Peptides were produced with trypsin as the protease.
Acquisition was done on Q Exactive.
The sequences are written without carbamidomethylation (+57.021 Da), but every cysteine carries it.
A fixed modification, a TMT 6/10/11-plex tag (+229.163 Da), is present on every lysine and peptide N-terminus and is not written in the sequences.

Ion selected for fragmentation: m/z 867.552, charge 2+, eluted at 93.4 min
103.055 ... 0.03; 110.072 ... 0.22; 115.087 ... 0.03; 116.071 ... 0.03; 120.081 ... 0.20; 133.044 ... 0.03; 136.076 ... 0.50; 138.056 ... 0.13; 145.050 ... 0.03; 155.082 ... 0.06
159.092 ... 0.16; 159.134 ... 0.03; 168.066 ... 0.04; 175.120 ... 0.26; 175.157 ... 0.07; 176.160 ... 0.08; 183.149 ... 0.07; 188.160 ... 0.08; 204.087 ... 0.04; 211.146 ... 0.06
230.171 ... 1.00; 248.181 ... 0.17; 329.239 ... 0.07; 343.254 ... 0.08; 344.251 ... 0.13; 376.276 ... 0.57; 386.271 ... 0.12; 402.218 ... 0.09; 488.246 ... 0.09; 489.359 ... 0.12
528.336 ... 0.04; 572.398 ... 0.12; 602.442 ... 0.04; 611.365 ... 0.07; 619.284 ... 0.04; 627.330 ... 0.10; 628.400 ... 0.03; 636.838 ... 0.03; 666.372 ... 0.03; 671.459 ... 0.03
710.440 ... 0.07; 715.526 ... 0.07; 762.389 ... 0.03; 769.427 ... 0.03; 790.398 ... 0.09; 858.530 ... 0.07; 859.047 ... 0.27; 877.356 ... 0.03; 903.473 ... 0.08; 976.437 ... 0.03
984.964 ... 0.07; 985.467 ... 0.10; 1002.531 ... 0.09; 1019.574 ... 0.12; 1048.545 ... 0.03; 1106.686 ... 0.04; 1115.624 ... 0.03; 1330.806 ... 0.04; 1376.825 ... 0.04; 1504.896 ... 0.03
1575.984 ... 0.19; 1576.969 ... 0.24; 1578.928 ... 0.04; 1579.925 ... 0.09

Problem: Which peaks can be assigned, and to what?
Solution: 376.276 = y1 +K, 489.359 = y2 +L, 602.442 = y3 +L, 715.526 = y4 +L, 1106.686 = y7 +VYE, 386.271 = b1 +R, 628.400 = b3 +LE, 1019.574 = b6 +VYE, 1330.806 = y9-H2O, 611.365 = b3-NH3, 710.440 = b4-NH3, 1002.531 = b6-NH3, 1115.624 = b7-NH3, 859.047 = prec-NH3²⁺, 136.076 = immonium Y, 230.171 = whole tag

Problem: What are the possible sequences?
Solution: RLEVYELLLK
Est. probability: 99%